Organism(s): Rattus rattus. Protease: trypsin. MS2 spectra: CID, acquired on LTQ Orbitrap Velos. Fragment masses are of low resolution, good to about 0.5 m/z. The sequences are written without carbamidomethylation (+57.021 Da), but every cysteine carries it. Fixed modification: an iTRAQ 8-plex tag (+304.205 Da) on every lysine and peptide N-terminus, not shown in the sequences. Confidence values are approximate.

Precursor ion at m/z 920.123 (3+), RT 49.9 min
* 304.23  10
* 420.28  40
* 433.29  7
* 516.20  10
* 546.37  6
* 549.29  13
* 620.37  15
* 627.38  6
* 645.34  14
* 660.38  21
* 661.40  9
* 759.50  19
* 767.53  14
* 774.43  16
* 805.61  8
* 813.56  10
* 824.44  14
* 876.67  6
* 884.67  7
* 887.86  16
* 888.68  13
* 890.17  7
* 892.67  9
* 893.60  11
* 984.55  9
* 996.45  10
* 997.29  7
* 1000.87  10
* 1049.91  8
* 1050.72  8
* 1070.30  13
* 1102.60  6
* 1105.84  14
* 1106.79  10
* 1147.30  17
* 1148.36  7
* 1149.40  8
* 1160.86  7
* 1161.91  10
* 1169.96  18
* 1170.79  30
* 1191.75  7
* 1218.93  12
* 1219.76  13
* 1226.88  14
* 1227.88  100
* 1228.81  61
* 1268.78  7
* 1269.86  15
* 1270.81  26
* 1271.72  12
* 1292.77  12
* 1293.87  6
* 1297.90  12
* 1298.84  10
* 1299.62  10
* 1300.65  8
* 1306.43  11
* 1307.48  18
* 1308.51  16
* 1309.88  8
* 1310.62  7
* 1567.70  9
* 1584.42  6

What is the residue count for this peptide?
Its length is 17 residues.

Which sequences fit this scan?
DEAFGCYYQEKVNLEER - very strong, 99%

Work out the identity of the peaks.
304.23 is y2; 433.29 is y3; 546.37 is y4; 660.38 is y5; 759.50 is y6; 1191.75 is y7; 887.86 is y11²⁺; 996.45 is y13²⁺; 1070.30 is y14²⁺; 1105.84 is y15²⁺; 1169.96 is y16²⁺; 420.28 is b1; 549.29 is b2; 620.37 is b3; 767.53 is b4; 824.44 is b5; 984.55 is b6; 1310.62 is b8; 1567.70 is b10; 1000.87 is b11²⁺; 1049.91 is b12²⁺; 1227.88 is b15²⁺; 1292.77 is b16²⁺; 661.40 is y5 M+1

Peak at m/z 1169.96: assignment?
The peak at m/z 1169.96 comes from y16²⁺, that is, the last 16 residues (EAFGCYYQEKVNLEER), charge 2+.

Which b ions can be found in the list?
b1, b2, b3, b4, b5, b6, b8, b10, b11, b12, b15 and b16.

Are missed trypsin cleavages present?
The sequence shows 1: after K11.